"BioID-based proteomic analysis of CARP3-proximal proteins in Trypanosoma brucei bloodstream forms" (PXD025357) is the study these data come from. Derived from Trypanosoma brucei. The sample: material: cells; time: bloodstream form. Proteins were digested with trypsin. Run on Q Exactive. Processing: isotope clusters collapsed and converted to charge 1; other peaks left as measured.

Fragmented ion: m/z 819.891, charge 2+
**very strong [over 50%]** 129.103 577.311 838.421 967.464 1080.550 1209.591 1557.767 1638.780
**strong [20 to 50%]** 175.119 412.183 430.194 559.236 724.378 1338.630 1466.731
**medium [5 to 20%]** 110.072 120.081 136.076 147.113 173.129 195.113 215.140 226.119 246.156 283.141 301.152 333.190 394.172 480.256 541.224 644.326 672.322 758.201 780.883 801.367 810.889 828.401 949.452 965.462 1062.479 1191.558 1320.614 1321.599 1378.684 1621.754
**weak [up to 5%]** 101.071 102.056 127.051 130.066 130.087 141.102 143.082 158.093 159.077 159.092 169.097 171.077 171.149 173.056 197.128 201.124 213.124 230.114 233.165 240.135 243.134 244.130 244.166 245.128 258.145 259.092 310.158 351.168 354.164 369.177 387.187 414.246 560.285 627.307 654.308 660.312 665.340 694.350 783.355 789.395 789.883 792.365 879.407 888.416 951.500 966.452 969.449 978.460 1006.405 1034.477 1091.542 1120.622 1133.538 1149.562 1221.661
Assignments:
  175.119 y1
  246.156 y2
  333.190 y3
  480.256 y4
  577.311 y5
  724.378 y6
  838.421 y7
  967.464 y8
  1080.550 y9
  1209.591 y10
  1338.630 y11
  1466.731 y12
  173.056 b2
  301.152 b3
  430.194 b4
  559.236 b5
  672.322 b6
  801.367 b7
  1062.479 b9
  158.093 y1-NH3
  560.285 y5-NH3
  949.452 y8-H2O
  1320.614 y11-H2O
  1321.599 y11-NH3
  283.141 b3-H2O
  412.183 b4-H2O
  541.224 b5-H2O
  654.308 b6-H2O
  783.355 b7-H2O
  644.326 a6
  1034.477 a9
  810.889 parent-H2O²⁺
  1638.780 parent
  159.077 internal SA
  215.140 internal EL-CO
  240.135 internal KE-H2O
  243.134 internal EL
  244.130 internal DK
  245.128 internal FP
  258.145 internal KE
  259.092 internal EE
  369.177 internal KEE-H2O
  387.187 internal KEE
  102.056 imm E
  120.081 imm F
Sequence: GDKEELENFPFSAR
Confidence: very high, 99%
Other contenders: none
Formula: C72H107N19O25
Calculated mass: 1637.7686 Da
Cleavages seen: 12 of 13
Stretches of unproven order: G1-D2